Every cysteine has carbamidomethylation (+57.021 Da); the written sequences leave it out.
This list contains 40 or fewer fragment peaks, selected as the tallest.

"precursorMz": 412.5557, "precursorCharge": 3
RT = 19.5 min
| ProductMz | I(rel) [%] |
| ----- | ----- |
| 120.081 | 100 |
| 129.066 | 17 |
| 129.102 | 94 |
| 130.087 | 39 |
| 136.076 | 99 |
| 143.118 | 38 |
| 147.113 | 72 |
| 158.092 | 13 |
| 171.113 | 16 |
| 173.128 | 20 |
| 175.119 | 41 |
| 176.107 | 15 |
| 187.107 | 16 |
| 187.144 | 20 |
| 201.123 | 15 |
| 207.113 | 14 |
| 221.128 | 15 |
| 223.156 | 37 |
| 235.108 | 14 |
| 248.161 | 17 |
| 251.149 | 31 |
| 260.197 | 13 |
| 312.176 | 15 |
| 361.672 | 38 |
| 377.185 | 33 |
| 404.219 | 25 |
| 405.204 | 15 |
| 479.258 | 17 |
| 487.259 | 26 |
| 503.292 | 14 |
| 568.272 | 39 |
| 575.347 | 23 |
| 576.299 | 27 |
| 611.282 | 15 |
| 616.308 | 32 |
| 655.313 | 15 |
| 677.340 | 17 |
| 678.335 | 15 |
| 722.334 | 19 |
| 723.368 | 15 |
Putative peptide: QQLLHEGTGPR
Confidence in the match: 90%
Calculated monoisotopic mass: 1234.6418 Da; Precursor error: +2.8 ppm; Share of listed intensity explained: 14%; Backbone bonds with an ion: 4 of 10; Measured neutral mass: 1234.645 Da
Peak identities: 175.119 y1; 377.185 y7 2+; 616.308 y6; 487.259 y5; 207.113 y4-NH3 2+; 158.092 y1-NH3

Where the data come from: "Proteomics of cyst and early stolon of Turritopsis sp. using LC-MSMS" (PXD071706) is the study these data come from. Protease used: trypsin. The fragmentation method was HCD, and the measurements were made on LTQ Orbitrap.